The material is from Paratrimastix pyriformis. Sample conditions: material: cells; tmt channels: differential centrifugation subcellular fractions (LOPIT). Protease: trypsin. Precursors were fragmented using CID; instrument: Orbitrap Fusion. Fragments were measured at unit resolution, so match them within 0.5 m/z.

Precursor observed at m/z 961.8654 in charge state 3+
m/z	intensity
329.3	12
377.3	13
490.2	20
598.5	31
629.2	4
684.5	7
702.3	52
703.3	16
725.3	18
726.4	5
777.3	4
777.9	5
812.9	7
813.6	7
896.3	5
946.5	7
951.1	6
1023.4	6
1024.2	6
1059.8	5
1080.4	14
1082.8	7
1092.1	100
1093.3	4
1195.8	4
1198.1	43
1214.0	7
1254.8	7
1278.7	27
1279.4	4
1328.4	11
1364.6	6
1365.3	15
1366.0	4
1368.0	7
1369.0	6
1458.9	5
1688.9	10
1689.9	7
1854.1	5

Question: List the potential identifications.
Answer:
#1 (tmt)-FLPDPFIAEAWGDK(tmt)LPAVEPGR (0.99)

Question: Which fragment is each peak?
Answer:
329.3 → y3
725.3 → y7
1195.8 → y9
598.5 → y9(2+)
1368.0 → y11
777.9 → y12(2+)
812.9 → y13(2+)
1198.1 → y20(2+)
377.3 → b1
490.2 → b2
702.3 → b4
946.5 → b6
1059.8 → b7
1688.9 → b13
1023.4 → b14(2+)
1080.4 → b15(2+)
1214.0 → b18(2+)
1278.7 → b19(2+)
1082.8 → y18-18(2+)
703.3 → b4 M+1
726.4 → y7 M+1
1369.0 → y11 M+1
1689.9 → b13 M+1

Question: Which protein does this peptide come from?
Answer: Linear gramicidin synthase subunit C (PAPYR_2616, A0ABQ8UQN4), residues 6939 to 6960.